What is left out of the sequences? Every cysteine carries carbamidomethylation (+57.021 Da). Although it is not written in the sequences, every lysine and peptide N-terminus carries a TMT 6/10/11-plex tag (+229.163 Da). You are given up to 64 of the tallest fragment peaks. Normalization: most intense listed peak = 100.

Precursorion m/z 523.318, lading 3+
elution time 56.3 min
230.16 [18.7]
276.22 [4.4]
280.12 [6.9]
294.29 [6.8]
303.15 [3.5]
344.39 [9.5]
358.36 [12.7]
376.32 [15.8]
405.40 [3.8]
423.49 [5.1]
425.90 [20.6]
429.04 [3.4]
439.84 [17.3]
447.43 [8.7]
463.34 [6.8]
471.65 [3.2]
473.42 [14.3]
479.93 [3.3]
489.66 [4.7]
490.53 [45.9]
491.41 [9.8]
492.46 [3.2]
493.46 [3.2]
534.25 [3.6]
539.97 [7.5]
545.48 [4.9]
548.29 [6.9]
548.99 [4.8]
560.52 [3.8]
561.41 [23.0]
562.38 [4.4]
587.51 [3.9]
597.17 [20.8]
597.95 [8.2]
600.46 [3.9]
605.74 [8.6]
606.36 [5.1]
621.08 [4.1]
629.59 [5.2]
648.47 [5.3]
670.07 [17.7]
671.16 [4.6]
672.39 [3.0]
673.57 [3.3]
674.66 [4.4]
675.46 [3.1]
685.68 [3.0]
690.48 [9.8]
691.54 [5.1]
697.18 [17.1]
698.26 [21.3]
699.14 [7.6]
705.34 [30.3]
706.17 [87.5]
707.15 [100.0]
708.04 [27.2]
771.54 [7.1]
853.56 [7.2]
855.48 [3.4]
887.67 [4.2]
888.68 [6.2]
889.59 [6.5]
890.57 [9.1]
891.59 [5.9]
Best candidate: KQYEANK (prob. 0.99)
Formula: C62[13C]12H121N14[15N]3O19
Calculated mass: 1566.9338 Da
Explained intensity: 25%
Backbone bonds with an ion: 6 of 6
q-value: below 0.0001
From protein: Nebulin (Neb, A0A571BF58)
Residues: 6308-6314
Organism: Mus musculus
Fragment matches:
230.16 [18.7] (?)
276.22 [4.4] (?)
280.12 [6.9] (?)
294.29 [6.8] (?)
303.15 [3.5] (?)
344.39 [9.5] (?)
358.36 [12.7] (y1-H2O or b2(2+))
376.32 [15.8] (y1)
405.40 [3.8] (?)
423.49 [5.1] (?)
425.90 [20.6] (?)
429.04 [3.4] (?)
439.84 [17.3] (b3(2+))
447.43 [8.7] (?)
463.34 [6.8] (?)
471.65 [3.2] (?)
473.42 [14.3] (y2-NH3)
479.93 [3.3] (?)
489.66 [4.7] (?)
490.53 [45.9] (y2)
491.41 [9.8] (?)
492.46 [3.2] (?)
493.46 [3.2] (?)
534.25 [3.6] (?)
539.97 [7.5] (b5(2+))
545.48 [4.9] (?)
548.29 [6.9] (?)
548.99 [4.8] (?)
560.52 [3.8] (?)
561.41 [23.0] (y3)
562.38 [4.4] (y3+i)
587.51 [3.9] (b1)
597.17 [20.8] (b6(2+))
597.95 [8.2] (?)
600.46 [3.9] (?)
605.74 [8.6] (?)
606.36 [5.1] (?)
621.08 [4.1] (?)
629.59 [5.2] (?)
648.47 [5.3] (?)
670.07 [17.7] (?)
671.16 [4.6] (?)
672.39 [3.0] (?)
673.57 [3.3] (?)
674.66 [4.4] (?)
675.46 [3.1] (?)
685.68 [3.0] (?)
690.48 [9.8] (y4)
691.54 [5.1] (y4+i)
697.18 [17.1] (?)
698.26 [21.3] (?)
699.14 [7.6] (?)
705.34 [30.3] (?)
706.17 [87.5] (?)
707.15 [100.0] (?)
708.04 [27.2] (?)
771.54 [7.1] (?)
853.56 [7.2] (y5)
855.48 [3.4] (?)
887.67 [4.2] (?)
888.68 [6.2] (?)
889.59 [6.5] (?)
890.57 [9.1] (?)
891.59 [5.9] (?)

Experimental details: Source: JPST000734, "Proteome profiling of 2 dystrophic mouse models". The sample derives from Mus musculus. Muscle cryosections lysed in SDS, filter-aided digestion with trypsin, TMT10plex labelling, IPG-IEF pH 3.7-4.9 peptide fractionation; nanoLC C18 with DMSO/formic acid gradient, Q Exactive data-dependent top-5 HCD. The sample: strain: C57BL/6 background; material: tibialis anterior muscle; health: mixed: healthy and Duchenne muscular dystrophy models; time: 16 weeks of age; multiplexed genotypes: wild type, mdx, mdx52 (3 mice each). Proteins were digested with trypsin. Fragmentation by CID; spectra measured on Q Exactive. Expect fragment mass errors of up to 0.5 m/z.